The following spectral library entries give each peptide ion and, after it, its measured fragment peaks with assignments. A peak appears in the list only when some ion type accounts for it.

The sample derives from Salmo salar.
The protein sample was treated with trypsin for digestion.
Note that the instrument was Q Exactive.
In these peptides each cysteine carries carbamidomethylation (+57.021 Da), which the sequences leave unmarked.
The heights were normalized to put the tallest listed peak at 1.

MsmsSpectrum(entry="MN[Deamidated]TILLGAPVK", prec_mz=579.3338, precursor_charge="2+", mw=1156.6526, ions=[
    (330.111, 0.338, "b3-H2O"),
    (343.234, 1.000, "y3"),
    (348.121, 0.290, "b3"),
    (414.273, 0.142, "y4"),
    (443.196, 0.081, "b4-H2O"),
    (461.208, 0.035, "b4"),
    (471.293, 0.479, "y5"),
    (584.376, 0.448, "y6"),
    (697.460, 0.540, "y7"),
    (810.541, 0.158, "y8"),
    (911.595, 0.159, "y9"),
    (1026.633, 0.111, "y10")
])
Match confidence: firm